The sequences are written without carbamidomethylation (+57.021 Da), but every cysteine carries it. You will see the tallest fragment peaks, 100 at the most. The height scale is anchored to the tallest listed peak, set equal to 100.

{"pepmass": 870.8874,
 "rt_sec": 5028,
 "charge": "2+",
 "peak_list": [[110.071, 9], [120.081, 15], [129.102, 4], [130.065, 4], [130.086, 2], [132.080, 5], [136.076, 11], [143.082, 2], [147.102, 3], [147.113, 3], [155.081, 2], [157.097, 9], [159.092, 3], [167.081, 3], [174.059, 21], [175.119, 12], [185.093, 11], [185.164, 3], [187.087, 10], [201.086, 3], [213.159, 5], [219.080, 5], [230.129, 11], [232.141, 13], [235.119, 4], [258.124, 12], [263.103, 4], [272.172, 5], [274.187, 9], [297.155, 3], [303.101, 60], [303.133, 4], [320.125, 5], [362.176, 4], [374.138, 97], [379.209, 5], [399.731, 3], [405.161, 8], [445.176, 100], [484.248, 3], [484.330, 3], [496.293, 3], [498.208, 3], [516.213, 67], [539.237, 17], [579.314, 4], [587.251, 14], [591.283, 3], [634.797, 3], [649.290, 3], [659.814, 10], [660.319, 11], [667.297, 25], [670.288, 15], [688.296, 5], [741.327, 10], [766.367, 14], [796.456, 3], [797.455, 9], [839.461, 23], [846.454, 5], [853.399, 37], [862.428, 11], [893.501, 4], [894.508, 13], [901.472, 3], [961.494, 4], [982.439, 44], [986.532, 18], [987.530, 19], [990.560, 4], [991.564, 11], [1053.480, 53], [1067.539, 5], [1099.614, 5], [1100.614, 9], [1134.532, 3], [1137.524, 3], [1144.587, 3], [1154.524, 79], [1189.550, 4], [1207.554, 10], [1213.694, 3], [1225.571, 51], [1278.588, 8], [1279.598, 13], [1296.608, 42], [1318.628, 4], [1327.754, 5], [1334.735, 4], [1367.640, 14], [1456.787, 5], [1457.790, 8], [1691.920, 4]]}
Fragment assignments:
- Imm-F, 120.08
- internal AA, 143.08
- b1, 174.06
- y1, 175.12
- internal EA, 201.09
- y2, 232.14
- b2, 303.10
- b3, 374.14
- y3, 379.21
- b4, 445.18
- b5, 516.21
- y4, 539.24
- b6, 587.25
- y5, 667.30
- b7-H2O, 670.29
- b7, 688.30
- b8-H2O, 741.33
- y6, 766.37
- y7, 853.40
- y8, 982.44
- y9, 1053.48
- y10, 1154.52
- y11-H2O, 1207.55
- y11, 1225.57
- y12-H2O, 1278.59
- y12, 1296.61
- y13, 1367.64
Suggested sequence: [Acetyl]-MEAAAATAESVQCFGR (0.99)
Mods: acetylation on the N-terminus
Molecular formula: C71H113N21O26S2
Bond coverage: 15 of 15
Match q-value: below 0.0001
Source protein: 40S ribosomal protein S16 (LOC101264114, A0A3Q7GU88)
Position in protein: 1-16
Residues whose order the peaks leave open: none

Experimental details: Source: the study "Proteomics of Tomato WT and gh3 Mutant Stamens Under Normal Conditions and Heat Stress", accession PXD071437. Species of origin: Solanum lycopersicum. The sample: strain: Micro-Tom; material: stamens from 10 mm floral buds. Protease used: trypsin. The spectra were recorded on Q Exactive.